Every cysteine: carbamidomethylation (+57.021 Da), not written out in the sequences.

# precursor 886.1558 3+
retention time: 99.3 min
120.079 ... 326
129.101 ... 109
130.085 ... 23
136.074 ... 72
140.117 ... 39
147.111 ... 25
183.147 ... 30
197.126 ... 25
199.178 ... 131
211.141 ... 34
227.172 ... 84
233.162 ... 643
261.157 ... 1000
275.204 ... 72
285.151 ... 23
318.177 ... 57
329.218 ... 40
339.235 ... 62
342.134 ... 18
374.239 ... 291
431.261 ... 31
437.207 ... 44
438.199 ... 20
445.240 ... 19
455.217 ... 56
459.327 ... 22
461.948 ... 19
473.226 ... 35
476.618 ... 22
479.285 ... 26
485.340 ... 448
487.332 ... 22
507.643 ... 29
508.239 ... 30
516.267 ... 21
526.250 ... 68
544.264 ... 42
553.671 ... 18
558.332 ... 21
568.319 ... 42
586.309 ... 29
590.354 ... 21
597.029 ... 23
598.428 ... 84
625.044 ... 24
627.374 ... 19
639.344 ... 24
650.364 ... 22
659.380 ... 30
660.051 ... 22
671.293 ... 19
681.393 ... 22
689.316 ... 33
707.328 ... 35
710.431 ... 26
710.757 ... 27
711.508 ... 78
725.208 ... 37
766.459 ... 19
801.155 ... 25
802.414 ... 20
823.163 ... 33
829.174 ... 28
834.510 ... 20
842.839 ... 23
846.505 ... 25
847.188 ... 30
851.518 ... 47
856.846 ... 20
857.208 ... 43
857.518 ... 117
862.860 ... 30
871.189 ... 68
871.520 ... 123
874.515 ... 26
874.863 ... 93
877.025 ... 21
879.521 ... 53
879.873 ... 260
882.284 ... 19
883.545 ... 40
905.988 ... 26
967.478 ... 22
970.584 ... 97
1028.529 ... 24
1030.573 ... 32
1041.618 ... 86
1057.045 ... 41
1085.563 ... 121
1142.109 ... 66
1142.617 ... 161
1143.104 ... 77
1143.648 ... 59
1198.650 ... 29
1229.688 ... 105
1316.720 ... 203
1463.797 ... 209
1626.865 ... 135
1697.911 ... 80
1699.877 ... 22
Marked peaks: y1 = 147.11, y2 = 275.20, y4 = 485.34, y5 = 598.43, y6 = 711.51, y8 = 883.55, y9 = 970.58, y10 = 1041.62, y12 = 1229.69, y13 = 1316.72, y14 = 1463.80, y15 = 1626.87, y16 = 1697.91, y17(2+) = 905.99, y20(2+) = 1028.53, y21(2+) = 1057.05, y22(2+) = 1085.56, y23(2+) = 1142.11, y24(2+) = 1198.65, b2 = 261.16, b3 = 374.24, b4 = 487.33, b11 = 1030.57, y1-H2O = 129.10, y1-NH3 = 130.09, y13-NH3(2+) = 650.36, a2 = 233.16, a4 = 459.33, LP-CO internal = 183.15, LI-CO internal = 199.18, LP internal = 211.14, LI internal = 227.17, LGGG internal = 285.15, PIK internal = 339.24, imm F = 120.08, imm Y = 136.07, y23(2+) 13C = 1142.62
Putative peptide: FLILGGGSTLAYFSSTASGDILPIKK (prob. 99%)
Elemental formula: C124H198N28O36
Monoisotopic mass: 2655.4524 Da
Share of listed intensity explained: 67%
Bond coverage: 19 of 25
Order not shown by the fragments: F1-L2, G7-T9, S15-T16, G19-D20, P23-I24

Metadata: Sample conditions: organism: Nicotiana benthamiana. The proteins underwent trypsin digestion. The measurements used Orbitrap Exploris 480 as the mass spectrometer and HCD for fragmentation.